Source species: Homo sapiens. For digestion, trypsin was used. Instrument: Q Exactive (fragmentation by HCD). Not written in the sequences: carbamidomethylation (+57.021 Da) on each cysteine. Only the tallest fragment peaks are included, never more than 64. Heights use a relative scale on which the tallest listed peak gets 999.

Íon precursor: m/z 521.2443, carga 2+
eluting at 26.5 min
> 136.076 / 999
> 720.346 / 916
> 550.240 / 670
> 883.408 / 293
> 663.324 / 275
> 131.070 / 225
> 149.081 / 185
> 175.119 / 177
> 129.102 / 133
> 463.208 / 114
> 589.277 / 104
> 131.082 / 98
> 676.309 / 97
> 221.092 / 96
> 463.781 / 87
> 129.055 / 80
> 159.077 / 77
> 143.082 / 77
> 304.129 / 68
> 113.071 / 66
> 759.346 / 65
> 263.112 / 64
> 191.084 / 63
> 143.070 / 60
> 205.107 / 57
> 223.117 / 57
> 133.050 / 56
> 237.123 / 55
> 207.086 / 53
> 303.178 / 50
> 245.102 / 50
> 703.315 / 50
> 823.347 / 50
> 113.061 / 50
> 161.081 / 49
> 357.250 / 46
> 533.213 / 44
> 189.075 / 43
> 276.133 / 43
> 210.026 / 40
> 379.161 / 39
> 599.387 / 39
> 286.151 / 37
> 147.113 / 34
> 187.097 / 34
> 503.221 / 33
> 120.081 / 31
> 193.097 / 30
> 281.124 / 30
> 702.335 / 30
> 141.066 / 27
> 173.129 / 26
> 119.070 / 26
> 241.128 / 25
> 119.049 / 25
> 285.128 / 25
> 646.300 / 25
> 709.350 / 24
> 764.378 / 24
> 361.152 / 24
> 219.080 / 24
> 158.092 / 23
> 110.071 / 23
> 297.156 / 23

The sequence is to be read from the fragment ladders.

Precursor at m/z 521.2443 and 2+, hence neutral mass 1040.474 Da.

The y-ion series, read from the C-terminus, with a start of 19.018 (water plus a proton):
y1 175.119: +156.101 = R
y2 303.178: +128.059 = Q
y3 463.208: +160.030 = C(+57.02)
y4 550.240: +87.032 = S
y5 663.324: +113.084 = L/I
y6 720.346: +57.022 = G
y7 883.408: +163.062 = Y
From the end of the y ladder to the whole peptide (MH+): 158.07 = a gap, perhaps A + S, or G + T

b ladder, read from the N-terminal end, beginning with a proton (1.007):
b2 159.077: +158.070 = a gap, perhaps A + S, or G + T
b4 379.161: +220.084 = a gap, perhaps G + Y

Combined: [158.070 Da]YGLSCQR. These steps give only the mass of each gap. Leu and Ile weigh the same, so both are written L.

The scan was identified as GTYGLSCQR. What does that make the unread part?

- GT: calculated 158.069, observed 158.070
Calculated mass 1040.471 Da; observed 1040.474 Da.

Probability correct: 99%
Labelled peaks: 131.082 a2 | 136.076 imm(Y) | 141.066 b2-H2O | 158.092 y1-NH3 | 159.077 b2 | 175.119 y1 | 193.097 YG-CO internal | 221.092 YG internal | 286.151 y2-NH3 | 303.178 y2 | 304.129 b3-H2O | 361.152 b4-H2O | 379.161 b4 | 463.208 y3 | 533.213 y4-NH3 | 550.240 y4 | 646.300 y5-NH3 | 663.324 y5 | 702.335 y6-H2O | 703.315 y6-NH3 | 720.346 y6 | 883.408 y7